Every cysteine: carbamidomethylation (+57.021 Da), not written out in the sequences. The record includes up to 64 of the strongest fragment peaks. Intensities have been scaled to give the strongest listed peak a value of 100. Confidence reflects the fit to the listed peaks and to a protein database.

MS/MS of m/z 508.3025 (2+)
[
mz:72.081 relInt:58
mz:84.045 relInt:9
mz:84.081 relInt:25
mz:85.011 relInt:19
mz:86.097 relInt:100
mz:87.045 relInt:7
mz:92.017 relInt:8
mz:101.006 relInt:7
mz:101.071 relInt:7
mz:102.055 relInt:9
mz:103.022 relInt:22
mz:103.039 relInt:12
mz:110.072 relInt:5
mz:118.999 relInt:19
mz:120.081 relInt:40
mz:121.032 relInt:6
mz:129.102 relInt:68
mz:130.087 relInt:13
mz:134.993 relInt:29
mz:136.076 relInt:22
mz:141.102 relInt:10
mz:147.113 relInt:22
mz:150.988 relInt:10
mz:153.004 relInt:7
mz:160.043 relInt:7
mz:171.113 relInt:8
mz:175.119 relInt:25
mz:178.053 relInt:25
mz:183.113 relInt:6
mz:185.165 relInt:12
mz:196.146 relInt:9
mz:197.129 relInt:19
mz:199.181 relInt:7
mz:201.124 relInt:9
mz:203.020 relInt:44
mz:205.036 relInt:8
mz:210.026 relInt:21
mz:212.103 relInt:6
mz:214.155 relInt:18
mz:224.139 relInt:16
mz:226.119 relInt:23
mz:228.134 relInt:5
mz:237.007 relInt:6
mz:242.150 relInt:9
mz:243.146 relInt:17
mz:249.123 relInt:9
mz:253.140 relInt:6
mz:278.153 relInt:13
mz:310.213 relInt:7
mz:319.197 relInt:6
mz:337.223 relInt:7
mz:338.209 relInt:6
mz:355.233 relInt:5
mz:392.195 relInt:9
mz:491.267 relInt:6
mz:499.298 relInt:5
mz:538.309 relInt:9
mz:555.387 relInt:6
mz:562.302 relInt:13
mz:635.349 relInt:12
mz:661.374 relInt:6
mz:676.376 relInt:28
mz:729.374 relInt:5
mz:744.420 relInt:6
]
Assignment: QLIVAVNKM (probable)
Elemental formula: C45H82N12O12S
Cleavages seen: 6 of 8
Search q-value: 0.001
From protein: Elongation factor 1-alpha (TEF1, P02994)
Specificity: one end was not made by the enzyme
Annotated peaks: 72.081 Imm-V, 84.045 Imm-Q-NH3, 84.081 Imm-K-NH3, 86.097 Imm-L/I, 101.071 a(1), 214.155 a(2), 224.139 b(2)-H2O, 242.150 b(2), 278.153 y(2), 337.223 b(3)-H2O, 338.209 b(3)-NH3, 355.233 b(3), 392.195 y(3), 491.267 y(4), 499.298 precursor-H2O^2+, 562.302 y(5), 661.374 y(6)

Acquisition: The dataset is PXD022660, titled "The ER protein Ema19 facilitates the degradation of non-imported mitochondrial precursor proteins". The study covers Chlamydomonas reinhardtii and Saccharomyces cerevisiae. Yeast grown in full glucose medium, glass-bead lysis, GFP-Trap pull-down, on-bead trypsin digest, C18 stage tips; 30 cm C18 column, 90 min gradient, Q Exactive HF, data-dependent top15 HCD. Experimental condition: material: cell lysate; medium: full medium with 2% glucose; extract: GFP-Trap co-immunoprecipitation, on-bead tryptic digest. Digestion enzyme: trypsin. The instrument was Q Exactive HF. Note that fragments of known charge are reported as if singly charged.